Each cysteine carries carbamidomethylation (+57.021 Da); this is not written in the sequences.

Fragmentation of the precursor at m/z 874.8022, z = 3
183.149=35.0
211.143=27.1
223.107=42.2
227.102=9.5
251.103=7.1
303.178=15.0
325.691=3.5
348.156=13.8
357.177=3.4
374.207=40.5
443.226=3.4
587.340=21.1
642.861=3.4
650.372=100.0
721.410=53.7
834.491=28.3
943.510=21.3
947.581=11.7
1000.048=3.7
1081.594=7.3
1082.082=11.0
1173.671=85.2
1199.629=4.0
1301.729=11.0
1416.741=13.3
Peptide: SYPIYIGEGLLDQPELLAPHIAGR (prob. 99%)
PTMs: none; Molecular formula: C121H188N30O35; Precursor mass error: -0.2 ppm; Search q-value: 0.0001; Protein match: 3-dehydroquinate synthase (aroB, Q88CV2); Protein positions: 12-35; Protein's organism: Pseudomonas putida; Precursor neutral mass: 2621.385 Da; Residues the ladder does not order: S1-Y2, G7-L11, P14-E15, P19-I21, A22-R24
Fragment assignments:
650.372: y6
1173.671: y11
721.410: y7
223.107: a2
374.207: int. YPI
183.149: int. PI-CO
834.491: y8
211.143: int. PI
943.510: y18^2+
587.340: y11^2+
303.178: y3
348.156: b3
1416.741: y13
947.581: y9
1301.729: y12
227.102: int. PE
1081.594: y20^2+
251.103: b2
1000.048: y19^2+
325.691: y6^2+
443.226: b4-H2O
642.861: y12-NH3^2+
357.177: int. LDQ

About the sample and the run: Species sampled: Pseudomonas putida KT2440. The sample: strain: PaW85 (KT2440 isogenic); material: whole cells; genotype: truA deletion; medium: M9 glucose + casamino acids; time: mid-log phase. Digestion of the proteins employed trypsin. The instrument in this experiment was LTQ Orbitrap XL.